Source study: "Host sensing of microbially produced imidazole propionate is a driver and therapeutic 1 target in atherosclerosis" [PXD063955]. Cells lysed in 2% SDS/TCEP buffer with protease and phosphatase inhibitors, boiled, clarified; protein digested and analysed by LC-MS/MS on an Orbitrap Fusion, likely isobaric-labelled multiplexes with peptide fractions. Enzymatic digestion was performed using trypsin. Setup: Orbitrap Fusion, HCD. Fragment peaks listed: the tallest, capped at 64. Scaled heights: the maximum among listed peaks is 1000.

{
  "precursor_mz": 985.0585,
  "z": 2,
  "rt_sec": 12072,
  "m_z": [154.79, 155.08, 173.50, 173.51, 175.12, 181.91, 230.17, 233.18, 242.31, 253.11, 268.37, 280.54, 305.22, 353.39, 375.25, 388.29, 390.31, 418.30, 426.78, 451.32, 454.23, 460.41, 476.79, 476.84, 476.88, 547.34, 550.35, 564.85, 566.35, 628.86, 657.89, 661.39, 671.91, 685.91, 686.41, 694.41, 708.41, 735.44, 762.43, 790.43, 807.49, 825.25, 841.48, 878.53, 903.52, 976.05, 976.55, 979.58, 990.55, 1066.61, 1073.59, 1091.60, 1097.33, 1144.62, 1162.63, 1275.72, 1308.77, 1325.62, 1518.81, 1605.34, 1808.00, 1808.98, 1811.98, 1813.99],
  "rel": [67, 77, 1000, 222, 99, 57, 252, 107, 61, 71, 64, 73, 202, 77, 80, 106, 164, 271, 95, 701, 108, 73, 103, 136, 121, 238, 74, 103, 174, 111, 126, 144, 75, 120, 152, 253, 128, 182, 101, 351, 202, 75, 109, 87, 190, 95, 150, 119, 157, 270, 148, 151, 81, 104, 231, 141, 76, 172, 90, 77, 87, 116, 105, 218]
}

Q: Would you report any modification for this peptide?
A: Yes, it has a TMTpro tag on the N-terminus and a TMTpro tag on K12.

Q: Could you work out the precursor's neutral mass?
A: Multiplying (m/z − 1.00728) by 2 gives a neutral mass of 1968.102 Da.

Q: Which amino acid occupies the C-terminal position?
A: K (lysine).

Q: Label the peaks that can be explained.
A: y1 +K[+304.2071] at 451.32 | y2 +D at 566.35 | y3 +Q at 694.41 | y4 +L at 807.49 | y5 +A at 878.53 | y6 +T at 979.58 | y7 +S at 1066.61 | b1 +[+304.2071]-L at 418.30 | b2 +E at 547.34 | b3 +N at 661.39 | b4 +E at 790.43 | b5 +L at 903.52 | b6 +S at 990.55 | b7 +T at 1091.60 | b8 +A at 1162.63 | b9 +L at 1275.72 | b11 +QD at 1518.81 | b7-H2O at 1073.59 | b8-H2O at 1144.62 | a1 at 390.31 | a4 at 762.43 | parent-H2O 2+ at 976.05 | parent-NH3 2+ at 976.55 | cleaved tag at 305.22

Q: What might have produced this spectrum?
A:
- [+304.2071]-LENELSTALQDK[+304.2071], almost certain, 99%

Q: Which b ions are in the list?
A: b1, b2, b3, b4, b5, b6, b7, b8, b9 and b11.